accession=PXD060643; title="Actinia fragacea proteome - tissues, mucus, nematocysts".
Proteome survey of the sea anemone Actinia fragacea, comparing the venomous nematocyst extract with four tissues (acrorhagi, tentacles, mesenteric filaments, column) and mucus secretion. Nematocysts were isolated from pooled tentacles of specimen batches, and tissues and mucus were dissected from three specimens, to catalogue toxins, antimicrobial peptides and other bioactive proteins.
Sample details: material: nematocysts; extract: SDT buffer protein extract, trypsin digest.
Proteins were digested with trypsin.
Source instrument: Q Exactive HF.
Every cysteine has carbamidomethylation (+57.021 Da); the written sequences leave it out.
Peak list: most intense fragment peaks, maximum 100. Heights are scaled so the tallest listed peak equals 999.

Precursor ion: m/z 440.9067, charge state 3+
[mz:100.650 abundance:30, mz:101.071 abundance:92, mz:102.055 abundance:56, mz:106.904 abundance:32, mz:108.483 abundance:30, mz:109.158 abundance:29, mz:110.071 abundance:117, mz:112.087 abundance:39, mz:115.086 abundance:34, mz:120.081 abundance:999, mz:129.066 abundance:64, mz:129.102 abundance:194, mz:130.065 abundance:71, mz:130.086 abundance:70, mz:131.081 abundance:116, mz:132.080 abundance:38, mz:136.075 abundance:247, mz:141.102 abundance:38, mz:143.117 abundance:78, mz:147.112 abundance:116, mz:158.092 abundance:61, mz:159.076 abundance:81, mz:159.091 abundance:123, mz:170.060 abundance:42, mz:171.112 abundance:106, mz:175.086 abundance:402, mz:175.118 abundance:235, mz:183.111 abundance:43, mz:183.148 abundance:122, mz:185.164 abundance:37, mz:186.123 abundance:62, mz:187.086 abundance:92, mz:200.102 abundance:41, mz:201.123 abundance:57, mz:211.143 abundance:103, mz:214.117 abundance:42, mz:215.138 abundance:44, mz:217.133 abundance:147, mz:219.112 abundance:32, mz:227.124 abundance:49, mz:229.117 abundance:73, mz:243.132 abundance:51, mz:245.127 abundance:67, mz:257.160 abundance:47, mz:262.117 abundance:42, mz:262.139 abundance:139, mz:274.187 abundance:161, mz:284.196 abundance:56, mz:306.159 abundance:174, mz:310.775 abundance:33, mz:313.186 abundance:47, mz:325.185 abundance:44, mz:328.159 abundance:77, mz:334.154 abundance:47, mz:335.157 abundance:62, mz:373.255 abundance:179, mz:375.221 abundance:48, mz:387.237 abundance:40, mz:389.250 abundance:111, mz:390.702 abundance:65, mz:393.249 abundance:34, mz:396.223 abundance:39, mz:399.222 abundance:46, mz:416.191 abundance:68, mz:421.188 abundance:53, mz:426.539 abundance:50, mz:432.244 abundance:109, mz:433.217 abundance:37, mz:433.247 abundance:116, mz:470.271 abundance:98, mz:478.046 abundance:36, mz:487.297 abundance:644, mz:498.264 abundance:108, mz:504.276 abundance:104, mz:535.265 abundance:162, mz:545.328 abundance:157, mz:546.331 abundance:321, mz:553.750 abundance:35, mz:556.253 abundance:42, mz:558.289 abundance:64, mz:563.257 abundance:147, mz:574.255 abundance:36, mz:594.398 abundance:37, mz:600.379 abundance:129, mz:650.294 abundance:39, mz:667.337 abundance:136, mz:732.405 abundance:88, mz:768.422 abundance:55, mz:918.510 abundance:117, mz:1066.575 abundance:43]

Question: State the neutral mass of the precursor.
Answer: 1319.698 Da; that is (m/z − 1.00728) times 3.

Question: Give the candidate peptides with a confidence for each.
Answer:
#1 ASPFGGGFINVVR 99%

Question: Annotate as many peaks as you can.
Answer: imm(R-NH3) at 112.087 | imm(F) at 120.081 | a2 at 131.081 | y1-NH3 at 158.092 | b2 at 159.076 | y1 at 175.118 | y2-NH3 at 257.160 | internal FGG at 262.117 | y2 at 274.187 | internal NVV at 313.186 | y3 at 373.255 | internal PFGGG at 416.191 | y4-NH3 at 470.271 | y4 at 487.297 | b7-H2O at 556.253 | internal PFGGGF at 563.257 | b7 at 574.255 | y5 at 600.379 | y9 at 918.510
Further peaks fit a co-eluting peptide: GAAGALLVYDITR, 3+, precursor 440.58. Ions: b2 at 129.066 | b3 at 200.102 | b5 at 328.159 | y3 at 389.250 | y4 at 504.276 | y5 at 667.337